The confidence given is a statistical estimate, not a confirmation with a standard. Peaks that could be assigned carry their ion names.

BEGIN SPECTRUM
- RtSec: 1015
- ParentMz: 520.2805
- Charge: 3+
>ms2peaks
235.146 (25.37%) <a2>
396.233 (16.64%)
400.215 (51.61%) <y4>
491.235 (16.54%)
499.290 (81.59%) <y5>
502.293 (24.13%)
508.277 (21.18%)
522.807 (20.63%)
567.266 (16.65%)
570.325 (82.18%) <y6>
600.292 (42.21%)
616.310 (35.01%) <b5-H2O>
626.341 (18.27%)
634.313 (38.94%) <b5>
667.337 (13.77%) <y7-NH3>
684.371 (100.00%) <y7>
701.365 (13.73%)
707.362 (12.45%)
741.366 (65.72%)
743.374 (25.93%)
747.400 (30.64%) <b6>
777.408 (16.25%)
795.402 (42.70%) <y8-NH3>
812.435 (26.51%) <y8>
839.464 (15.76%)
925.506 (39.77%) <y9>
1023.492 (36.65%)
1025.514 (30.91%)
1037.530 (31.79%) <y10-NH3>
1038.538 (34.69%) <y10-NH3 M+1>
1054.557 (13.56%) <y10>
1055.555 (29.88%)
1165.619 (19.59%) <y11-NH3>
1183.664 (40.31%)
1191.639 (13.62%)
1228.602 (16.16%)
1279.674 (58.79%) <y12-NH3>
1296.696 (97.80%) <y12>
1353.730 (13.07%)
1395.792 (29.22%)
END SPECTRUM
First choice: YVNKEIQNAVN[Ammonia-loss]GVK
P(correct): 0.70
Alternative assignments: none close
Observed mass: 1557.820 Da

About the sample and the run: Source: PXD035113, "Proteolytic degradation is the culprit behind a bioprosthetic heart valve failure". Biological source: Homo sapiens. Digestion was done with trypsin. Acquisition was done on maXis.